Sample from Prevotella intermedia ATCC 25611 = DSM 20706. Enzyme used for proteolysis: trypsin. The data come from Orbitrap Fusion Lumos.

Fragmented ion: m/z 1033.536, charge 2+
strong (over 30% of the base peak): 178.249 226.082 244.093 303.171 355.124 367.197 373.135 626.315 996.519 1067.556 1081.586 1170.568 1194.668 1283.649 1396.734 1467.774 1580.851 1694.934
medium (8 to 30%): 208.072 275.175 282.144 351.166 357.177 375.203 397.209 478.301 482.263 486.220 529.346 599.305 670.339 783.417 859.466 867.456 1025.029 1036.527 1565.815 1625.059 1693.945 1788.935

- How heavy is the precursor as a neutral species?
  Evaluating 2 × (m/z − 1.00728) gives 2065.057 Da.

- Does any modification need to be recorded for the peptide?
  Modifications to report: none.

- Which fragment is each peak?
  226.082	b2-H2O
244.093	b2
355.124	b3-H2O
357.177	NEL internal
373.135	b3
486.220	b4
529.346	y4
599.305	b5
670.339	b6
783.417	b7
859.466	y7
996.519	y8
1025.029	p-NH3 2+
1067.556	y9
1170.568	y10
1283.649	y11
1396.734	y12
1467.774	y13
1580.851	y14
1693.945	y15
1694.934	y15 M+1

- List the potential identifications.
  ENELLALLCAHSNEILQR - firm

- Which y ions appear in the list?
  y4, y7, y8, y9, y10, y11, y12, y13, y14 and y15.

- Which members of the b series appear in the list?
  b2, b3, b4, b5, b6 and b7.

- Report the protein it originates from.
  DNA-binding response regulator (CLI71_02130, A0A0H5B153), residues 164 to 181 (not unique: other genes encoding it, 1).

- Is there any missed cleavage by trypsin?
  Missed cleavages: none.